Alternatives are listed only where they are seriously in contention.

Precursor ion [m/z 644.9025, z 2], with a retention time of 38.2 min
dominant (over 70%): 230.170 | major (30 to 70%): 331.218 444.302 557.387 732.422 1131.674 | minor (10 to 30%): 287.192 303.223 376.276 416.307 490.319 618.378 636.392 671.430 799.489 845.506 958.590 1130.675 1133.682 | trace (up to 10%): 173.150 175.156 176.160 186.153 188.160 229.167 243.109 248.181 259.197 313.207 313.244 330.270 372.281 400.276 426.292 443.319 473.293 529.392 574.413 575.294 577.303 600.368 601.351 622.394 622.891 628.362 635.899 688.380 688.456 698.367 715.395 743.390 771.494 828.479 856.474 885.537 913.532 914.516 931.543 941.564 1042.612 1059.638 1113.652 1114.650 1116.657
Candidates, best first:
1. (+229.16)-TIINQNK(+229.16) | firm
Mods: a TMT 6/10/11-plex tag on the N-terminus and a TMT 6/10/11-plex tag on K7
Theoretical neutral mass: 1287.7916 Da
Explained intensity: 72%
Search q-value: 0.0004
Observed mass: 1287.790 Da
Order taken from the database: none
Annotated peaks: tag ion at 230.170; int NQ at 243.109; a1 at 303.223; b1 at 331.218; y1 at 376.276; a2 at 416.307; b2-H2O at 426.292; b2 at 444.302; y2-NH3 at 473.293; y2 at 490.319; a3 at 529.392; b3 at 557.387; y3-H2O at 600.368; y3-NH3 at 601.351; y3 at 618.378; parent-H2O²⁺ at 635.899; parent-NH3²⁺ at 636.392; b4 at 671.430; y4-NH3 at 715.395; y4 at 732.422; a5 at 771.494; b5 at 799.489; y5-NH3 at 828.479; y5 at 845.506; a6 at 885.537; b6 at 913.532; y6-NH3 at 941.564; y6 at 958.590

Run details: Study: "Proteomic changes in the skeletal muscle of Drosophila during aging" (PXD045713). The sample was taken from Drosophila melanogaster. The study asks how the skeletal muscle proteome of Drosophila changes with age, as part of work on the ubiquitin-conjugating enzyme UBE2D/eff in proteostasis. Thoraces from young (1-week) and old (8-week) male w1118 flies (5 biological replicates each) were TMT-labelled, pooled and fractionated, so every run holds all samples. Experimental condition: run type: fraction series; strain: w1118; material: thorax (skeletal muscle), male; mixed conditions: age 1 week and 8 weeks; fraction: 2. Enzyme used for proteolysis: trypsin. Measured on Orbitrap Fusion (HCD).